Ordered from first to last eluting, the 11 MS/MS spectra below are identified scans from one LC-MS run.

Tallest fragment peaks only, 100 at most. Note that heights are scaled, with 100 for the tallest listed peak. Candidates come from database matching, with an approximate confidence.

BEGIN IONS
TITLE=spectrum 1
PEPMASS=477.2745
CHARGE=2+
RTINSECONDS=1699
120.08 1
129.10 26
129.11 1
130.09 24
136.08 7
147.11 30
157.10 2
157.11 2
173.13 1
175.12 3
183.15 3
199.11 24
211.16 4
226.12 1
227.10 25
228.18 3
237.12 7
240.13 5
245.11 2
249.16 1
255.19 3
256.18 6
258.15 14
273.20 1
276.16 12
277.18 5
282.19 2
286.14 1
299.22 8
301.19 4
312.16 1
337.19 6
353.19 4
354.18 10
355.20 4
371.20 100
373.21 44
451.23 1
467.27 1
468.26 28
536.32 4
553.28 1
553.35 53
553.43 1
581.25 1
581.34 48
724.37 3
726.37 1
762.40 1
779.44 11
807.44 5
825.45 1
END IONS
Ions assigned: 147.11 [y1], 276.16 [y2], 373.21 [y3], 256.18 [b2], 371.20 [b3], 468.26 [b4], 581.34 [b5], 807.44 [b7], 129.10 [y1-H2O], 130.09 [y1-NH3], 258.15 [y2-H2O], 355.20 [y3-H2O], 353.19 [b3-H2O], 354.18 [b3-NH3], 451.23 [b4-NH3], 226.12 [b4-NH3^2], 129.11 [a1], 228.18 [a2], 553.35 [a5], 779.44 [a7], 199.11 [internal-PE-CO], 227.10 [internal-PE], 312.16 [internal-VDP]
Matches: {"RVDPIPEK": "very high"}
Molecular formula: C42H72N12O13
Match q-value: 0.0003

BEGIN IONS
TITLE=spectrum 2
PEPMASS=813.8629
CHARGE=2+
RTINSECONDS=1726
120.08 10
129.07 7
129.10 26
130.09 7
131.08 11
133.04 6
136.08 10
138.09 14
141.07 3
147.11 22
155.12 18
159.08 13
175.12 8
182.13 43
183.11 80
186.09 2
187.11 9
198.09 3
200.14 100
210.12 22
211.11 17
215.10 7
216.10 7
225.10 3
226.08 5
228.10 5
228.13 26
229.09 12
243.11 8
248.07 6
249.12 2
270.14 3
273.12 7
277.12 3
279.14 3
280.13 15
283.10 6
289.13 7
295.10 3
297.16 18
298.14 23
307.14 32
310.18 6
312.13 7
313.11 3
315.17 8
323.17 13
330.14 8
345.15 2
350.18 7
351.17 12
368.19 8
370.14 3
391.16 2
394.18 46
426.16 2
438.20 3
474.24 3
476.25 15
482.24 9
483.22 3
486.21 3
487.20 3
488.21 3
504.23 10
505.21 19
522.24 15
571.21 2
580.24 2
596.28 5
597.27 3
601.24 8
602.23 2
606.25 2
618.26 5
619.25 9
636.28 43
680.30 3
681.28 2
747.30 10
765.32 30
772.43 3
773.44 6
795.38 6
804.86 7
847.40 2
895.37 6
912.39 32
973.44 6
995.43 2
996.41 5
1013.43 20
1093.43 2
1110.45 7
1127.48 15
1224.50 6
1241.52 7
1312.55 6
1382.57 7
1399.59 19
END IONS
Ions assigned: 147.11 [y1], 307.14 [y2], 394.18 [y3], 522.24 [y4], 636.28 [y5], 765.32 [y6], 912.39 [y7], 1013.43 [y8], 1127.48 [y9], 1241.52 [y10], 1312.55 [y11], 1399.59 [y12], 228.13 [b2], 315.17 [b3], 129.10 [y1-H2O], 130.09 [y1-NH3], 289.13 [y2-H2O], 504.23 [y4-H2O], 505.21 [y4-NH3], 619.25 [y5-NH3], 895.37 [y7-NH3], 995.43 [y8-H2O], 996.41 [y8-NH3], 1110.45 [y9-NH3], 1224.50 [y10-NH3], 1382.57 [y12-NH3], 210.12 [b2-H2O], 211.11 [b2-NH3], 297.16 [b3-H2O], 298.14 [b3-NH3], 368.19 [b4-H2O], 482.24 [b5-H2O], 483.22 [b5-NH3], 596.28 [b6-H2O], 597.27 [b6-NH3], 973.44 [b9-H2O], 200.14 [a2], 804.86 [precursor-H2O^2], 131.08 [internal-SA-CO], 141.07 [internal-SA-H2O], 159.08 [internal-SA], 186.09 [internal-AN], 187.11 [internal-VS], 198.09 [internal-NT-H2O], 216.10 [internal-NT], 229.09 [internal-NN], 243.11 [internal-NQ], 248.07 [internal-SC(cam)], 249.12 [internal-TF], 273.12 [internal-SAN], 277.12 [internal-FE], 312.13 [internal-NNT-H2O], 330.14 [internal-NNT], 391.16 [internal-FEN], 120.08 [immonium F], 133.04 [immonium C(cam)]
Matches: {"QVSANNTFENQSC(cam)K": "very high"}
Molecular formula: C65H103N21O26S
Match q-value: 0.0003

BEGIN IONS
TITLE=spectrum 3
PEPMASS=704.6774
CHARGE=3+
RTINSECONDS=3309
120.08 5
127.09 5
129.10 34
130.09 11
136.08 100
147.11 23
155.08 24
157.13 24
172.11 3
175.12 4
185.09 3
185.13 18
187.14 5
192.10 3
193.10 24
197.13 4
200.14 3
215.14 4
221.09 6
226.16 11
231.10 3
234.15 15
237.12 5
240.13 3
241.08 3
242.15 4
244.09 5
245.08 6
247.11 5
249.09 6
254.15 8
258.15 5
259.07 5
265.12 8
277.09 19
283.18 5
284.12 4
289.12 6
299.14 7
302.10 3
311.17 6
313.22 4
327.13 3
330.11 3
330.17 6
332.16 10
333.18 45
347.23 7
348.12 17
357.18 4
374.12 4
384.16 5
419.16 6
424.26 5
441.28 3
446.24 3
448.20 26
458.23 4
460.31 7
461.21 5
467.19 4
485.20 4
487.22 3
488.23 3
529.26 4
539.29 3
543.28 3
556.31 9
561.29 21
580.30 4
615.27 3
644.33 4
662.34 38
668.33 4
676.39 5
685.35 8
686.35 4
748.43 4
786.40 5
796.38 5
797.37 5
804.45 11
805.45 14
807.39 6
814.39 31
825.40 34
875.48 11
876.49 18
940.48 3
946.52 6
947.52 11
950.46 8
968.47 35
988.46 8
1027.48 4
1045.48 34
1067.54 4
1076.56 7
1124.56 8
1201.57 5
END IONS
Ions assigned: 147.11 [y1], 333.18 [y3], 448.20 [y4], 561.29 [y5], 662.34 [y6], 825.40 [y7], 988.46 [y8], 1045.48 [y9], 1201.57 [y11], 200.14 [b2], 313.22 [b3], 441.28 [b4], 556.31 [b5], 685.35 [b6], 814.39 [b7], 968.47 [b9], 1067.54 [b10], 1124.56 [b11], 129.10 [y1-H2O], 130.09 [y1-NH3], 258.15 [y2-H2O], 543.28 [y5-H2O], 644.33 [y6-H2O], 807.39 [y7-H2O], 1027.48 [y9-H2O], 424.26 [b4-NH3], 539.29 [b5-NH3], 668.33 [b6-NH3], 796.38 [b7-H2O], 797.37 [b7-NH3], 950.46 [b9-H2O], 786.40 [a7], 940.48 [a9], 127.09 [internal-PG-CO], 155.08 [internal-PG], 187.14 [internal-TL-CO], 193.10 [internal-GY-CO], 197.13 [internal-TL-H2O], 215.14 [internal-TL], 221.09 [internal-GY], 237.12 [internal-YT-CO], 242.15 [internal-LQ], 244.09 [internal-QD], 245.08 [internal-DE], 247.11 [internal-YT-H2O], 254.15 [internal-PGV], 265.12 [internal-YT], 284.12 [internal-EPG], 299.14 [internal-YY-CO], 302.10 [internal-DGE], 311.17 [internal-PGVG], 327.13 [internal-YY], 330.17 [internal-TLD], 357.18 [internal-LQD], 374.12 [internal-DEE], 384.16 [internal-GYY], 485.20 [internal-GYYT], 136.08 [immonium Y]
Matches: {"KALQDEEPGVGYYTLDGEK": "very high"}
Molecular formula: C93H142N22O34
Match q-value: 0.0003
Probable co-eluting peptide: AIM(ox)EAAGATDLLSK [z=2] - 185.13 [b2], 234.15 [y2], 332.16 [b3], 347.23 [y3], 460.31 [y4], 461.21 [b4], 676.39 [y6], 804.45 [y8], 875.48 [y9], 946.52 [y10]

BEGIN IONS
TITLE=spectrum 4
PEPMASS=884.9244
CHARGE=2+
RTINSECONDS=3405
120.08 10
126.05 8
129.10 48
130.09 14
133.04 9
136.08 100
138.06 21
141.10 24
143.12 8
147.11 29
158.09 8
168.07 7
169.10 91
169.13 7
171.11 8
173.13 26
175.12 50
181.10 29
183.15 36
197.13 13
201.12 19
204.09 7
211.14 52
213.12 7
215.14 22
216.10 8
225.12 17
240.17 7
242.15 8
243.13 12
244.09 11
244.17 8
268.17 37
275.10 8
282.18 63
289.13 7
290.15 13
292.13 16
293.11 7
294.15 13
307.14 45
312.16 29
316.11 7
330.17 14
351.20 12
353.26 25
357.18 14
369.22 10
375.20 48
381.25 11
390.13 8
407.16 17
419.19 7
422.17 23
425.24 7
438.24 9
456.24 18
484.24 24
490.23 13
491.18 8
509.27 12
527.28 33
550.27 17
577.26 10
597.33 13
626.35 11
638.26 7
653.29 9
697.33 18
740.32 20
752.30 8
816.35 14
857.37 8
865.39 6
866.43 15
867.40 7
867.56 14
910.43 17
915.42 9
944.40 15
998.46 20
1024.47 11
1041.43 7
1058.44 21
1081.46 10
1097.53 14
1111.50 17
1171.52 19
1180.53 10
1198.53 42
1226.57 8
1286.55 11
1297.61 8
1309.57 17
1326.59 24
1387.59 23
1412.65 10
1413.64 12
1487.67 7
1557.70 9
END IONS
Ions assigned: 175.12 [y1], 290.15 [y2], 419.19 [y3], 490.23 [y4], 577.26 [y5], 740.32 [y6], 910.43 [y8], 1024.47 [y9], 1111.50 [y10], 1198.53 [y11], 1326.59 [y12], 243.13 [b2], 330.17 [b3], 158.09 [y1-NH3], 1180.53 [y11-H2O], 1309.57 [y12-NH3], 225.12 [b2-H2O], 312.16 [b3-H2O], 425.24 [b4-H2O], 215.14 [a2], 316.11 [internal-AED], 136.08 [immonium Y]
Matches: {"ELSIQSSNGIYSAEDR": "very high"}
Molecular formula: C73H117N21O30
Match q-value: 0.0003
Probable co-eluting peptide: LPAVTDINSC(cam)FKDC(cam)K [z=2] - 147.11 [y1], 211.14 [b2], 282.18 [b3], 307.14 [y2], 381.25 [b4], 422.17 [y3], 550.27 [y4], 597.33 [b6], 697.33 [y5], 944.40 [y7], 1058.44 [y8], 1171.52 [y9], 1286.55 [y10], 1387.59 [y11], 1557.70 [y13]

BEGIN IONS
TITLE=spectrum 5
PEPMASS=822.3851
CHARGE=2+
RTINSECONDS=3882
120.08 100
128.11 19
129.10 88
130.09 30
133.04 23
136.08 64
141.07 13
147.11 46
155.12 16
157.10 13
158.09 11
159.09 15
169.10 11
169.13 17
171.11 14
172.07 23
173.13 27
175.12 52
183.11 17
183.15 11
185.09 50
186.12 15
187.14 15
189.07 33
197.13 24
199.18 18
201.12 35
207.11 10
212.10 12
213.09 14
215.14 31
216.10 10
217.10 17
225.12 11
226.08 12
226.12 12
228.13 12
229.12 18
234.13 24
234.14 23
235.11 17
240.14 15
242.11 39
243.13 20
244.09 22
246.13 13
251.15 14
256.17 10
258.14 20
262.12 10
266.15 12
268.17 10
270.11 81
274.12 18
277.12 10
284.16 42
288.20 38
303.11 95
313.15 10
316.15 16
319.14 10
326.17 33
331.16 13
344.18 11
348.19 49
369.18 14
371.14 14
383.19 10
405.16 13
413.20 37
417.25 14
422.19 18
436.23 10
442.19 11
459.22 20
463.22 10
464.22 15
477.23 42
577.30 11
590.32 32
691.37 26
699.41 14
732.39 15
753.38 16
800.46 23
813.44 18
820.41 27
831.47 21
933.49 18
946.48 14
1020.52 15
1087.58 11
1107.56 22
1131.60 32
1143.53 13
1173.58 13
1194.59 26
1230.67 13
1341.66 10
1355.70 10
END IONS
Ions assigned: 147.11 [y1], 234.14 [y2], 348.19 [y3], 477.23 [y4], 590.32 [y5], 691.37 [y6], 820.41 [y7], 933.49 [y8], 1020.52 [y9], 1107.56 [y10], 1194.59 [y11], 1341.66 [y12], 189.07 [b2], 303.11 [b3], 129.10 [y1-H2O], 130.09 [y1-NH3], 331.16 [y3-NH3], 459.22 [y4-H2O], 319.14 [internal-GNF], 326.17 [internal-IET-H2O], 344.18 [internal-IET], 120.08 [immonium F]
Matches: {"MGNFSSSIETLENSK": "very high"}
Molecular formula: C68H110N18O27S
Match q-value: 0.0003

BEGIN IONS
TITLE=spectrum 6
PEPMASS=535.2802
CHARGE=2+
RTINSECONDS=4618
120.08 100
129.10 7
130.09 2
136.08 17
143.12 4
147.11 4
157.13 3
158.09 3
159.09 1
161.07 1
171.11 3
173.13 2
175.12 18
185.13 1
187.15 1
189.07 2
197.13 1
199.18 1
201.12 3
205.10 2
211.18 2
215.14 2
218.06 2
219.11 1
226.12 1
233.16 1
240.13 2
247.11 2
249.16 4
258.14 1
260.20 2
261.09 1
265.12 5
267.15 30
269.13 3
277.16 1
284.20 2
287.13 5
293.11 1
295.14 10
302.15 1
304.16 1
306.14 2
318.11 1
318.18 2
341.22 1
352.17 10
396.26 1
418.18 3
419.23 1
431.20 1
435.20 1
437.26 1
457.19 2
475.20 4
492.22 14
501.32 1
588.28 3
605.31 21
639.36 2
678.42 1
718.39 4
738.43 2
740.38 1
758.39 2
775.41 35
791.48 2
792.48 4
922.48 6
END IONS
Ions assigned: 175.12 [y1], 304.16 [y2], 435.20 [y3], 492.22 [y4], 605.31 [y5], 718.39 [y6], 775.41 [y7], 922.48 [y8], 295.14 [b2], 352.17 [b3], 158.09 [y1-NH3], 287.13 [y2-NH3], 418.18 [y3-NH3], 475.20 [y4-NH3], 588.28 [y5-NH3], 758.39 [y7-NH3], 267.15 [a2], 143.12 [internal-GI-CO], 161.07 [internal-GM-CO], 171.11 [internal-GI], 189.07 [internal-GM], 205.10 [internal-FG], 261.09 [internal-ME], 284.20 [internal-GIL], 302.15 [internal-LGM], 318.11 [internal-GME], 318.18 [internal-FGI], 341.22 [internal-GILG], 431.20 [internal-LGME], 120.08 [immonium F]
Matches: {"FFGILGMER": "very high"}
Molecular formula: C50H76N12O12S
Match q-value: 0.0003

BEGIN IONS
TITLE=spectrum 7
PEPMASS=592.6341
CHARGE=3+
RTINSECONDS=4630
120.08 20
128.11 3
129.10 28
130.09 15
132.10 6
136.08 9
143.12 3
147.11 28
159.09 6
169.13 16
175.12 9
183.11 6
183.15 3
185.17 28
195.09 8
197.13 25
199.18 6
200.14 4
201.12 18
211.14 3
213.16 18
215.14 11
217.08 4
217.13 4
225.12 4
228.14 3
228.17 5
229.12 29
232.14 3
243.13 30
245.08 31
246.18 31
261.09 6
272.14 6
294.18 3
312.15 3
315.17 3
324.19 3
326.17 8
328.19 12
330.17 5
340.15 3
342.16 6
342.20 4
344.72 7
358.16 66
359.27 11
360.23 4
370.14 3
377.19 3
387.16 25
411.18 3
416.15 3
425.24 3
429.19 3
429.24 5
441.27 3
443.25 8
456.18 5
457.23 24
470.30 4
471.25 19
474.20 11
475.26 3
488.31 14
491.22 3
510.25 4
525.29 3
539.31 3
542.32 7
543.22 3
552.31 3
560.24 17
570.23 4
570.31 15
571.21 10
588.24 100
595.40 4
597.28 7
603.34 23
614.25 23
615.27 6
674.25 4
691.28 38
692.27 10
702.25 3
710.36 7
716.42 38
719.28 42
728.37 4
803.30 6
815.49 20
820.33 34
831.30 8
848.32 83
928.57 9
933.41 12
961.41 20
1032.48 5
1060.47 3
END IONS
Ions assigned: 147.11 [y1], 246.18 [y2], 359.27 [y3], 488.31 [y4], 603.34 [y5], 716.42 [y6], 815.49 [y7], 928.57 [y8], 272.14 [b2], 387.16 [b3], 474.20 [b4], 588.24 [b5], 719.28 [b6], 848.32 [b7], 961.41 [b8], 1060.47 [b9], 129.10 [y1-H2O], 130.09 [y1-NH3], 228.17 [y2-H2O], 470.30 [y4-H2O], 370.14 [b3-NH3], 456.18 [b4-H2O], 570.23 [b5-H2O], 571.21 [b5-NH3], 702.25 [b6-NH3], 831.30 [b7-NH3], 416.15 [b7-NH3^2], 560.24 [a5], 691.28 [a6], 820.33 [a7], 933.41 [a8], 1032.48 [a9], 185.17 [internal-LV-CO], 201.12 [internal-LD-CO], 213.16 [internal-LV], 215.14 [internal-EL-CO], 217.08 [internal-DE-CO], 225.12 [internal-EL-H2O], 229.12 [internal-LD], 243.13 [internal-EL], 245.08 [internal-DE], 261.09 [internal-ME], 324.19 [internal-ELV-H2O], 328.19 [internal-VLD], 340.15 [internal-LDE-H2O], 342.20 [internal-ELV], 358.16 [internal-LDE], 441.27 [internal-LVLD], 457.23 [internal-VLDE], 471.25 [internal-LDEI]
Matches: {"RDDSNMELVLDEIVK": "very high"}
Molecular formula: C74H126N20O28S
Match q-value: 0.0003

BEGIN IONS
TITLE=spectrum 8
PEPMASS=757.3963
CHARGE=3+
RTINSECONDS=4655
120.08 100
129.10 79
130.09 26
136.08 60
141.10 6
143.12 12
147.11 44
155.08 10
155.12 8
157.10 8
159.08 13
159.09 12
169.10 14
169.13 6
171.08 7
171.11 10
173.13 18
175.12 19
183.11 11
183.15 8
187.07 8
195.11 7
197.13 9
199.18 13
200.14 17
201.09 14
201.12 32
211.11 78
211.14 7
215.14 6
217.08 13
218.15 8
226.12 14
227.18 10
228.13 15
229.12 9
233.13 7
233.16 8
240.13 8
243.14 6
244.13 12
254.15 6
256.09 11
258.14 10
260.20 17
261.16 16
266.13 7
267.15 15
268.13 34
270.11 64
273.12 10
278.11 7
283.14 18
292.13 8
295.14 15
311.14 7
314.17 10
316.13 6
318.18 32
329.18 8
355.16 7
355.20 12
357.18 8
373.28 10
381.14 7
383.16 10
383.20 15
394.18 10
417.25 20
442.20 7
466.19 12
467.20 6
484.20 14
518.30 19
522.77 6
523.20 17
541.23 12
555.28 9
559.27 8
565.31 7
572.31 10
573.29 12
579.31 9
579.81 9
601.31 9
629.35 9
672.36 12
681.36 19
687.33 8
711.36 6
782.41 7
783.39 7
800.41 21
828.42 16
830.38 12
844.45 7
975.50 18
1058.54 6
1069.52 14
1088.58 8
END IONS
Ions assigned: 147.11 [y1], 261.16 [y2], 318.18 [y3], 417.25 [y4], 518.30 [y5], 681.36 [y6], 828.42 [y7], 975.50 [y8], 1088.58 [y9], 201.12 [b2], 573.29 [b5], 672.36 [b6], 800.41 [b7], 1069.52 [b10], 129.10 [y1-H2O], 130.09 [y1-NH3], 244.13 [y2-NH3], 183.11 [b2-H2O], 555.28 [b5-H2O], 782.41 [b7-H2O], 783.39 [b7-NH3], 173.13 [a2], 240.13 [internal-TVG-H2O], 258.14 [internal-TVG], 270.11 [internal-PGD], 283.14 [internal-QPG], 357.18 [internal-EVQ], 383.20 [internal-PGDL], 120.08 [immonium F], 136.08 [immonium Y]
Matches: {"ISDKEVQPGDLLFFYTVGNK": "very high"}
Molecular formula: C105H160N24O32
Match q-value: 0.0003

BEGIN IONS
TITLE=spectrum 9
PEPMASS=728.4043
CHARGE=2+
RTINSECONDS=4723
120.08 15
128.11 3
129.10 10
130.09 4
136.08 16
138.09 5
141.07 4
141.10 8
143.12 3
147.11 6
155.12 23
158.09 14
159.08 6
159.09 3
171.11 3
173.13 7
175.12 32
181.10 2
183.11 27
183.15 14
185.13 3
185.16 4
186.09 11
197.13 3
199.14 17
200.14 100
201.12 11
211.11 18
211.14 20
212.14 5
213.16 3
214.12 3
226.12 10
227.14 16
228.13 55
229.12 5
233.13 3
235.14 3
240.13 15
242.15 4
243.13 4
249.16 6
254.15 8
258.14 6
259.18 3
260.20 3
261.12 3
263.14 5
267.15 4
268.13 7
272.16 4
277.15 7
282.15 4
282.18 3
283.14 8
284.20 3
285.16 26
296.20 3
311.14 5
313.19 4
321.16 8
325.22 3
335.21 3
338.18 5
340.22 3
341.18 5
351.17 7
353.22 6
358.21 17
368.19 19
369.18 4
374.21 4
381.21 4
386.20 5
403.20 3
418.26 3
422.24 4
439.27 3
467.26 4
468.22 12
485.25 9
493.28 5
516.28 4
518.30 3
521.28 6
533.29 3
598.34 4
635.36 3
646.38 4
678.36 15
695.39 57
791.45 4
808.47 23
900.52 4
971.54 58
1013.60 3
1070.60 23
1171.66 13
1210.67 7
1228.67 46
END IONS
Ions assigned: 175.12 [y1], 338.18 [y2], 485.25 [y3], 598.34 [y4], 695.39 [y5], 808.47 [y6], 971.54 [y7], 1070.60 [y8], 1171.66 [y9], 1228.67 [y10], 228.13 [b2], 285.16 [b3], 386.20 [b4], 158.09 [y1-NH3], 321.16 [y2-NH3], 468.22 [y3-NH3], 678.36 [y5-NH3], 791.45 [y6-NH3], 1210.67 [y10-H2O], 211.11 [b2-NH3], 267.15 [b3-H2O], 268.13 [b3-NH3], 368.19 [b4-H2O], 369.18 [b4-NH3], 467.26 [b5-H2O], 200.14 [a2], 141.07 [internal-GT-H2O], 143.12 [internal-LG-CO], 159.08 [internal-GT], 171.11 [internal-LG], 173.13 [internal-TV-CO], 183.11 [internal-TV-H2O], 183.15 [internal-LP-CO], 201.12 [internal-TV], 211.14 [internal-LP], 235.14 [internal-VY-CO], 240.13 [internal-GTV-H2O], 249.16 [internal-YL-CO], 254.15 [internal-LGT-H2O], 258.14 [internal-GTV], 263.14 [internal-VY], 272.16 [internal-LGT], 277.15 [internal-YL], 283.14 [internal-FY-CO], 311.14 [internal-FY], 358.21 [internal-PIF], 374.21 [internal-YLP], 521.28 [internal-PIFY], 120.08 [immonium F], 136.08 [immonium Y]
Matches: {"NLGTVYLPIFYR": "very high"}
Molecular formula: C71H106N16O17
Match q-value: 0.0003

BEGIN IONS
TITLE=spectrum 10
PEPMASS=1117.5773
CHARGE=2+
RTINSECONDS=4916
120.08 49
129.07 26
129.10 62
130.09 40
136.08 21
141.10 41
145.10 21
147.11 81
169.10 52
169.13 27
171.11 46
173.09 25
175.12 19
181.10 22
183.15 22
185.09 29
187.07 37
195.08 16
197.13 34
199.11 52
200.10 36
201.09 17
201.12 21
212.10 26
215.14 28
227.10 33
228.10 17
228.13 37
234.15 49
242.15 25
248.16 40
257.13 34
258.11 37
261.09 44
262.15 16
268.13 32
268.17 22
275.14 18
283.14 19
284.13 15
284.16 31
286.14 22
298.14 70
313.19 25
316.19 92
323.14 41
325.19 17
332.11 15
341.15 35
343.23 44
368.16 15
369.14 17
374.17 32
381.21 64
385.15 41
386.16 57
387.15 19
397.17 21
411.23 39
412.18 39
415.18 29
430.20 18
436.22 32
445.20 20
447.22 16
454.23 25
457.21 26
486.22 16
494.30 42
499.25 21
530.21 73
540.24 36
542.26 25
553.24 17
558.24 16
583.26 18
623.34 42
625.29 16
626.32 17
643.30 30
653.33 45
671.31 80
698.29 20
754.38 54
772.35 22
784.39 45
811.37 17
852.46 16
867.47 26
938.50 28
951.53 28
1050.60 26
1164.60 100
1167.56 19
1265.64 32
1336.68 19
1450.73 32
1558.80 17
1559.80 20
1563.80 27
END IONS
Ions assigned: 147.11 [y1], 234.15 [y2], 381.21 [y3], 494.30 [y4], 623.34 [y5], 754.38 [y6], 867.47 [y7], 938.50 [y8], 1164.60 [y10], 1265.64 [y11], 1336.68 [y12], 1450.73 [y13], 1563.80 [y14], 173.09 [b2], 430.20 [b5], 129.10 [y1-H2O], 130.09 [y1-NH3], 284.13 [b3-H2O], 341.15 [b4-H2O], 412.18 [b5-H2O], 540.24 [b6-H2O], 653.33 [b7-H2O], 145.10 [a2], 257.13 [internal-GAQ], 258.11 [internal-AEG], 298.14 [internal-PEA], 313.19 [internal-AQL], 374.17 [internal-LME], 542.26 [internal-PEALM], 671.31 [internal-PEALME], 120.08 [immonium F]
Matches: {"TAEGAQLLNATPEALMEIFSK": "very high"}
Molecular formula: C98H160N24O33S
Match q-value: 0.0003

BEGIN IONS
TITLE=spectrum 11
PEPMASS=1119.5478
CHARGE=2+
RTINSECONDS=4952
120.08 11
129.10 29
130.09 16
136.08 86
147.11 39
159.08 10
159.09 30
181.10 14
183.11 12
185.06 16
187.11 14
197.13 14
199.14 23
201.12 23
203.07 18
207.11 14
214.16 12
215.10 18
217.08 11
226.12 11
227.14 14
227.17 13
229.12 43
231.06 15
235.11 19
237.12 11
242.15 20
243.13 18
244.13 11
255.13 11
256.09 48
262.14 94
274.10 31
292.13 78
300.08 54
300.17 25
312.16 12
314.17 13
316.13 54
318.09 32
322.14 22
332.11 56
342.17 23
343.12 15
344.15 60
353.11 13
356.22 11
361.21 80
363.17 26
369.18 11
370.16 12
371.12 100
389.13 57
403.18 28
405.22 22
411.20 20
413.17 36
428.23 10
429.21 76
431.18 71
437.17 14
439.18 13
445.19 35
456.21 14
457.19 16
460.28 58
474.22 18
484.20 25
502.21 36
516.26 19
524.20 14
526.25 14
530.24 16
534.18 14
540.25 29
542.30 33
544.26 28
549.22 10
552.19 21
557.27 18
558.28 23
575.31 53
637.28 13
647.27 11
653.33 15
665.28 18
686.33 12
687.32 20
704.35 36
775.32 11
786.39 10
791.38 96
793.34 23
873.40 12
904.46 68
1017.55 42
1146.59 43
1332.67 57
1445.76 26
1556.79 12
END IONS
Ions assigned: 147.11 [y1], 262.14 [y2], 361.21 [y3], 460.28 [y4], 575.31 [y5], 704.35 [y6], 791.38 [y7], 904.46 [y8], 1017.55 [y9], 1146.59 [y10], 1332.67 [y11], 1445.76 [y12], 229.12 [b2], 344.15 [b3], 431.18 [b4], 502.21 [b5], 665.28 [b6], 793.34 [b7], 129.10 [y1-H2O], 130.09 [y1-NH3], 244.13 [y2-H2O], 558.28 [y5-NH3], 687.32 [y6-NH3], 1556.79 [y13-NH3], 413.17 [b4-H2O], 484.20 [b5-H2O], 647.27 [b6-H2O], 775.32 [b7-H2O], 201.12 [a2], 403.18 [a4], 474.22 [a5], 637.28 [a6], 159.08 [internal-SA], 185.06 [internal-DS-H2O], 187.11 [internal-DV-CO], 199.14 [internal-VV], 203.07 [internal-DS], 207.11 [internal-AY-CO], 214.16 [internal-QL-CO], 215.10 [internal-DV], 217.08 [internal-SE], 227.17 [internal-IL], 231.06 [internal-DD], 235.11 [internal-AY], 242.15 [internal-QL], 243.13 [internal-EI], 256.09 [internal-DSA-H2O], 274.10 [internal-DSA], 292.13 [internal-YQ], 300.08 [internal-DDS-H2O], 300.17 [internal-LW], 314.17 [internal-DVV], 316.13 [internal-WE], 318.09 [internal-DDS], 322.14 [internal-SAY], 332.11 [internal-SED], 356.22 [internal-EIL], 363.17 [internal-AYQ], 389.13 [internal-DDSA], 405.22 [internal-YQL], 411.20 [internal-LWE-H2O], 428.23 [internal-QLW], 429.21 [internal-LWE], 437.17 [internal-DSAY], 445.19 [internal-LSED], 542.30 [internal-LWEI], 557.27 [internal-QLWE], 136.08 [immonium Y], 159.09 [immonium W]
Matches: {"LDDSAYQLWEILSEDVVDK": "very high"}
Molecular formula: C100H152N22O36
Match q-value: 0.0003

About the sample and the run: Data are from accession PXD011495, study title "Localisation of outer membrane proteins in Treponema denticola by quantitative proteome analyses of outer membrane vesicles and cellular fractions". In terms of species, the sample is from Treponema denticola ATCC 35405. The sample: strain: ATCC 35405. Cleavage enzyme: trypsin. The spectra come from Q Exactive, and fragmentation was by HCD.